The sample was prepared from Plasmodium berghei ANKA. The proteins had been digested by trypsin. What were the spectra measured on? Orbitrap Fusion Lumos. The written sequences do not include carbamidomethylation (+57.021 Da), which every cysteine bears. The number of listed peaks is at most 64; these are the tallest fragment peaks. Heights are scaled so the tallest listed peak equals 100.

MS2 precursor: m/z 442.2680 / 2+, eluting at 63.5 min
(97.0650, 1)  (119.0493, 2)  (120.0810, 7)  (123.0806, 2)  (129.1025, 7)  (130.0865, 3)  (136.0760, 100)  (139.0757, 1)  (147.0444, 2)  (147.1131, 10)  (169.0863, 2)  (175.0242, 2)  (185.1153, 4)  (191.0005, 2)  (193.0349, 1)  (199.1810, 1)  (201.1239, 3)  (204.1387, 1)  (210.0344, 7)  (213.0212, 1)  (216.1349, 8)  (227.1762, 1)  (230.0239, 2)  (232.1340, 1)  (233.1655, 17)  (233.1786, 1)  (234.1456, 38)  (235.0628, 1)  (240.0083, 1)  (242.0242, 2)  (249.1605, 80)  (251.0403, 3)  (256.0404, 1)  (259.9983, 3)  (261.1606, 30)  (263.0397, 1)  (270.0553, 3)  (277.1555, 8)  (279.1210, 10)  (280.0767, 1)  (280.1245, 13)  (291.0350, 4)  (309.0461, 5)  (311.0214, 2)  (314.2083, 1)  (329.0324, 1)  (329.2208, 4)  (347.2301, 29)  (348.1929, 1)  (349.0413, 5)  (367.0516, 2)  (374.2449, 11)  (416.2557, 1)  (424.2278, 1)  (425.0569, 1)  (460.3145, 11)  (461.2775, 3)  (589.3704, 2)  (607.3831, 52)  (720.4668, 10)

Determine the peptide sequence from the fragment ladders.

Precursor m/z 442.2680, charge 2+, neutral mass 882.521 Da.

Reading the y ions from the C-terminus, with water plus a proton (19.018) as the start:
y1 147.1131: +128.0953 = K
y2 234.1456: +87.0325 = S
y3 347.2301: +113.0845 = L/I
y4 460.3145: +113.0844 = L/I
y5 607.3831: +147.0686 = F
y6 720.4668: +113.0837 = L/I
From the last y ion to the intact peptide (MH+): 163.06 = Y

b series, N-terminal residue first, counted from a proton (1.007):
b2 277.1555: +276.1482 = perhaps L/I + Y (order unknown)
b3 424.2278: +147.0723 = F

The peptide comes out as YIFLLSK, calculated mass 882.521 Da. These steps cannot tell L from I.

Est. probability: 99%
What each peak is: 147.1131 [y1], 234.1456 [y2], 347.2301 [y3], 460.3145 [y4], 607.3831 [y5], 720.4668 [y6], 277.1555 [b2], 424.2278 [b3], 129.1025 [y1-H2O], 130.0865 [y1-NH3], 216.1349 [y2-H2O], 329.2208 [y3-H2O], 589.3704 [y5-H2O], 249.1605 [a2], 199.1810 [int. LL-CO], 201.1239 [int. LS], 227.1762 [int. LL], 233.1655 [int. IF-CO], 261.1606 [int. IF], 314.2083 [int. LLS], 374.2449 [int. IFL], 461.2775 [int. FLLS], 120.0810 [imm F], 136.0760 [imm Y]